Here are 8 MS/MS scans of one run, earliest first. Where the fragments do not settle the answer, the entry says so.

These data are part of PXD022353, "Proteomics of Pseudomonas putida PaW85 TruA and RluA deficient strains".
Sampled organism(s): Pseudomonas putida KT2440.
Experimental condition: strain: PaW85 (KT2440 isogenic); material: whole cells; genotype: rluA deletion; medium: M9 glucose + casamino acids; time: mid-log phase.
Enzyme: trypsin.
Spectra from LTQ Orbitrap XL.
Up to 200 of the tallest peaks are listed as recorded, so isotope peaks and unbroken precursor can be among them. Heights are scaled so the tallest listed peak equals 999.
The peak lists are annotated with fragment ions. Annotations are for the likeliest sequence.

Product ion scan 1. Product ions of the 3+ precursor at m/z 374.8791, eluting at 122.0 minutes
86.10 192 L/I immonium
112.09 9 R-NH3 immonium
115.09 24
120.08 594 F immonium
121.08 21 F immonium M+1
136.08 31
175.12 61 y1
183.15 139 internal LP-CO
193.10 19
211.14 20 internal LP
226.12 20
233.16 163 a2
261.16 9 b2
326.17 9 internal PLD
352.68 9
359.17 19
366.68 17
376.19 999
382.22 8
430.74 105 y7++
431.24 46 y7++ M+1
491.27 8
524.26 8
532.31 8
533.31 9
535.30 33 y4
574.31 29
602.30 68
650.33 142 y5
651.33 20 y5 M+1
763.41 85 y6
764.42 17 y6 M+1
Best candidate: FLPLDMTKR isolated at M+2 (99%)
Formula: C51H85N13O13S
Monoisotopic mass: 1119.6111 Da
Matched intensity: 57%
Protein: Outer membrane protein assembly factor BamD (bamD, Q88Q73)

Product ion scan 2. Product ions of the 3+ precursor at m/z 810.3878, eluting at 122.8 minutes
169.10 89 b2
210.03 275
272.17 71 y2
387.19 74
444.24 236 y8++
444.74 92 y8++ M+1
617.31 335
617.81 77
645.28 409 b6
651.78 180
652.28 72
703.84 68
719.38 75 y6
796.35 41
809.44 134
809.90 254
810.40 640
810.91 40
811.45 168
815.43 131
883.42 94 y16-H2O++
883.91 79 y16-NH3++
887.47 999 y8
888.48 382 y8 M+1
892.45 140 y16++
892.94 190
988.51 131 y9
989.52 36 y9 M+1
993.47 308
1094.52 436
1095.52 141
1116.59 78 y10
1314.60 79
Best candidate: APESPYPPEQSEQTPATQFAPR isolated at M+1 (90%)
Formula: C107H158N28O37
Monoisotopic mass: 2427.1343 Da
Matched intensity: 44%
Protein: Dehydrogenase subunit (PP_1661, Q88MB3)

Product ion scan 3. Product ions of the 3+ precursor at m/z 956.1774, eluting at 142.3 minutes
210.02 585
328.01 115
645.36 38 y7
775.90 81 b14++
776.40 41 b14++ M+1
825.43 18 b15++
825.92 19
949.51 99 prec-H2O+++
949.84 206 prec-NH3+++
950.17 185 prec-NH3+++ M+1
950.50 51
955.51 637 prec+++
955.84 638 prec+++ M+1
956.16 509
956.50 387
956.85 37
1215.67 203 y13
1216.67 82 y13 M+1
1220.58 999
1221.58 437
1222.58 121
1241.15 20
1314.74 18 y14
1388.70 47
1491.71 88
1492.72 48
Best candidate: EAAIHQQIHSQIGHVSAEAVLSGGGLVR isolated at M+2 (30%) or EAAIHQQIHSQIGHVSAEAVISGGGLVR isolated at M+2 (30%)
The sequence fits with Ile and with Leu.

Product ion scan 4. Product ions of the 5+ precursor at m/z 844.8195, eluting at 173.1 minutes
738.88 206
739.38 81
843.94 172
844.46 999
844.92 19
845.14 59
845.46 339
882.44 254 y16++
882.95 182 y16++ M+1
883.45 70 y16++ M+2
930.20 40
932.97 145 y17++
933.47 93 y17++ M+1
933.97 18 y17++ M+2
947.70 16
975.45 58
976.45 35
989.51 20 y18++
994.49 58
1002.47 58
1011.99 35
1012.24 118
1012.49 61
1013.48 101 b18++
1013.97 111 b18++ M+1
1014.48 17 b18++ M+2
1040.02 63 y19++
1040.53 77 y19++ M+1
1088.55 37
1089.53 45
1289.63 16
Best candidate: KQFDPLTGSPLTHEAC[+57.0215]DQLTITPNSGTLTAEQFDEKVK isolated at M+3 (55%)

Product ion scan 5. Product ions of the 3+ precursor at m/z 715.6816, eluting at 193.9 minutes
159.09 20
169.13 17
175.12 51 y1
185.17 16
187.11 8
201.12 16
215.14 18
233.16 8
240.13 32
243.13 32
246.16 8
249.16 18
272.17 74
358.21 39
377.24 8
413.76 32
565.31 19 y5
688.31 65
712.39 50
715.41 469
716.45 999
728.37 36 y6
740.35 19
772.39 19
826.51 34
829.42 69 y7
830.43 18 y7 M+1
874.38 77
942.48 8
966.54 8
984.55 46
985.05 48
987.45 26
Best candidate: LAHYGVAVDDC[+57.0215]LTYSVGFR isolated at M+2 (90%)
Formula: C96H143N25O29S
Monoisotopic mass: 2142.0204 Da
Matched intensity: 8%
Protein: JmjC domain-containing protein (PP_4017, Q88FR6)

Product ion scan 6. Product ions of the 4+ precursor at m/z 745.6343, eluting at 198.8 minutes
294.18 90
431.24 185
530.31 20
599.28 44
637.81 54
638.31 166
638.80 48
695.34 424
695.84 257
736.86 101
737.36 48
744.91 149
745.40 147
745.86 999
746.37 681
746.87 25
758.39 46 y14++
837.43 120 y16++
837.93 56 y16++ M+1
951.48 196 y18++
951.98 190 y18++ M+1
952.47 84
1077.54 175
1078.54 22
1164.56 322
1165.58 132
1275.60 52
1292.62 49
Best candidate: AGGFLFLSGQVPMSAGGEVVRGDIQTQTR isolated at M+1 (60%)

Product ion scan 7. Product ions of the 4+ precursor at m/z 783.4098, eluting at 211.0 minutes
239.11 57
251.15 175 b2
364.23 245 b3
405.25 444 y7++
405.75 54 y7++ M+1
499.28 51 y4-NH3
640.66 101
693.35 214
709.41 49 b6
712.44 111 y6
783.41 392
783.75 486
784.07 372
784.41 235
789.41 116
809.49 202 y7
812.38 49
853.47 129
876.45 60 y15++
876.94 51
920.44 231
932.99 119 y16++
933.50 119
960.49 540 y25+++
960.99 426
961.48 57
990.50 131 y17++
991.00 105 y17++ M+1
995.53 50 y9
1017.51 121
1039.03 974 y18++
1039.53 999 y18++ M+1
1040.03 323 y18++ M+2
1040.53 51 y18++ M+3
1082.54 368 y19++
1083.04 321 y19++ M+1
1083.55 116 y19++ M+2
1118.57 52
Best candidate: LHLPFTWASPDIDEQRLDGEPPVELVR isolated at M+1 (90%)
Formula: C142H217N37O43
Monoisotopic mass: 3128.5931 Da
Matched intensity: 63%
Protein: 7-methyl-GTP pyrophosphatase (maf-2, Q88LM1)

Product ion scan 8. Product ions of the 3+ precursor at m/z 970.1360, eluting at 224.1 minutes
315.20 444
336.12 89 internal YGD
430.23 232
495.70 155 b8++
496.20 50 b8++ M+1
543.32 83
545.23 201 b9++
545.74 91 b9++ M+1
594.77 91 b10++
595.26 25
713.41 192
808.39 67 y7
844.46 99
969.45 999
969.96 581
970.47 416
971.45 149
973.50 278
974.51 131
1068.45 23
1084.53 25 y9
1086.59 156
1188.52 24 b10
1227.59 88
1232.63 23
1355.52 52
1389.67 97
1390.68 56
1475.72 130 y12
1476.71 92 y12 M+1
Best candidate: SDRHSYEDVVVGSPFFLYGDNFLSR isolated at M+2 (90%)
Formula: C132H188N34O41
Monoisotopic mass: 2905.3671 Da
Matched intensity: 20%
Protein: Uncharacterized protein (PP_3705, Q88GL6)